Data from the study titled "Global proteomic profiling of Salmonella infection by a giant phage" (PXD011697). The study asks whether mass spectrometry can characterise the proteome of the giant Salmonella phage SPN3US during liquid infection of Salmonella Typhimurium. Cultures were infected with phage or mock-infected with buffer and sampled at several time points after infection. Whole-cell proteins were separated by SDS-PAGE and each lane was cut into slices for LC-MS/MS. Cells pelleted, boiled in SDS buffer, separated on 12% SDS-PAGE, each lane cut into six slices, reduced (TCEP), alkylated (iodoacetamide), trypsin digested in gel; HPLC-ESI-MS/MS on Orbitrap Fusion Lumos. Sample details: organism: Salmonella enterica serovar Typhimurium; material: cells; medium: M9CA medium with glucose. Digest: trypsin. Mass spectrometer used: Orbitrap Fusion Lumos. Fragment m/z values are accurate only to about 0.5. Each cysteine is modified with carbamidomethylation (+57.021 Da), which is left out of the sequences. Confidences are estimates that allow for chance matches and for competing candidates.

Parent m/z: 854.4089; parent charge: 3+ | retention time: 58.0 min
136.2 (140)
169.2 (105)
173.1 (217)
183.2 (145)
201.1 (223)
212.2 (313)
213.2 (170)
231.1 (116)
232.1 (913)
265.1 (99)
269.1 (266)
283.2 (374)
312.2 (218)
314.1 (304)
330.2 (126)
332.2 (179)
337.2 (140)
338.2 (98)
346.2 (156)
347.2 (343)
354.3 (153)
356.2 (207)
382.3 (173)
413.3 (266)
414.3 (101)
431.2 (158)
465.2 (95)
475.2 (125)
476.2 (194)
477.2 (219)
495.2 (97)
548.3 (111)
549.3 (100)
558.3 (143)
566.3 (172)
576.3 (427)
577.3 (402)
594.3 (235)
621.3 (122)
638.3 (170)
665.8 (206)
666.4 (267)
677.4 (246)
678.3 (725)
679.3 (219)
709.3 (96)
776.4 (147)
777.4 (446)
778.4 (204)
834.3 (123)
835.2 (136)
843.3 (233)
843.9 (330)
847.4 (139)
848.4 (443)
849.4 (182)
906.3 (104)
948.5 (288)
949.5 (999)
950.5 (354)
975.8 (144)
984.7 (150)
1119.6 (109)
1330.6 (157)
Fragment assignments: 232.1 -> y2 +GR | 346.2 -> y3 +N | 475.2 -> y4 +E | 576.3 -> y5 +T | 677.4 -> y6 +T | 776.4 -> y7 +V | 847.4 -> y8 +A | 948.5 -> y9 +T | 1330.6 -> y13 | 665.8 -> y13^2 | 709.3 -> y14^2 +S | 843.3 -> y17^2 +PNG | 201.1 -> b2 +VT | 330.2 -> b3 +E | 431.2 -> b4 +T | 594.3 -> b5 +Y | 558.3 -> y5-18 | 183.2 -> b2-18 | 312.2 -> b3-18 | 413.3 -> b4-18 | 173.1 -> a2 | 566.3 -> a5 | 984.7 -> y20^2 or b20-18^2 | 136.2 -> Imm-Y | 414.3 -> b4-18 13C
Interpretation: VTETYPANPNGSPDGITAVTTENGR
Certainty: very strong, 99%
Modifications: none
Calculated mass: 2560.2041 Da
Precursor mass error: +0.3 ppm
Matched intensity: 37%
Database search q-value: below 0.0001
Observed mass: 2560.205 Da
Order not shown by the fragments: V1-T2, P6-N8, P9-G11, P13-I16, G24-R25